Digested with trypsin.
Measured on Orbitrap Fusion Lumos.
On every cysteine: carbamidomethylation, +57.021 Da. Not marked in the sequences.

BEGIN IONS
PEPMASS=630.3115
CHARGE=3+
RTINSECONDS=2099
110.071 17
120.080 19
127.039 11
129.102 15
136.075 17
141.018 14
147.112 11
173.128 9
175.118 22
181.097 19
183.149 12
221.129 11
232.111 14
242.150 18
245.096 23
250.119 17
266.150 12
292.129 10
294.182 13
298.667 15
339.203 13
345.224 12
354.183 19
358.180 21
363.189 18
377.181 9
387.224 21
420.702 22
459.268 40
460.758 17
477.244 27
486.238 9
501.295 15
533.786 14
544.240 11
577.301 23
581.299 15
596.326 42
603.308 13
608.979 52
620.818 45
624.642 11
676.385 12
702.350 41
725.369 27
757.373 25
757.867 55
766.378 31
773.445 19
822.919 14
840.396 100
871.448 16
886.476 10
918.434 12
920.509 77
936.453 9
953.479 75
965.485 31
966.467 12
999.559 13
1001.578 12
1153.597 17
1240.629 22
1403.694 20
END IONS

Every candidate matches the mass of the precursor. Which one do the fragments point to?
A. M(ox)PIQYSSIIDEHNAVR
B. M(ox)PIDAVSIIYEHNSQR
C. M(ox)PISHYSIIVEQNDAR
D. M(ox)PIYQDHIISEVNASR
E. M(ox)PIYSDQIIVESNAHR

A, which is M(ox)PIQYSSIIDEHNAVR. Number of matched b and y ions: 25 for A, 7 for B, 7 for C, 8 for D and 6 for E.

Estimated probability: 0.99
Peak identities: 840.396 = y7, 953.479 = y8, 757.867 = y13-17(2+), 608.979 = p-64(3+), 620.818 = y11(2+), 596.326 = y5, 702.350 = y12(2+), 459.268 = y4, 766.378 = y13(2+), 477.244 = y8(2+), 725.369 = y6, 757.373 = y13-18(2+), 245.096 = b2, 577.301 = y10(2+), 175.118 = y1, 1240.629 = y11, 420.702 = y7(2+), 358.180 = b3, 1403.694 = y12, 354.183 = y6-18(2+), 181.097 = b2-64, 363.189 = y6(2+), 242.150 = internal IQ, 136.075 = imm(Y), 1153.597 = y10, 110.071 = imm(H), 871.448 = y15(2+), 298.667 = y5(2+), 581.299 = y15(3+), 822.919 = y14(2+), 533.786 = y9(2+), 339.203 = internal PIQ, 294.182 = b3-64, 345.224 = y3, 918.434 = b8-18, 624.642 = p-17(3+), 292.129 = internal QY, 486.238 = b4, 936.453 = b8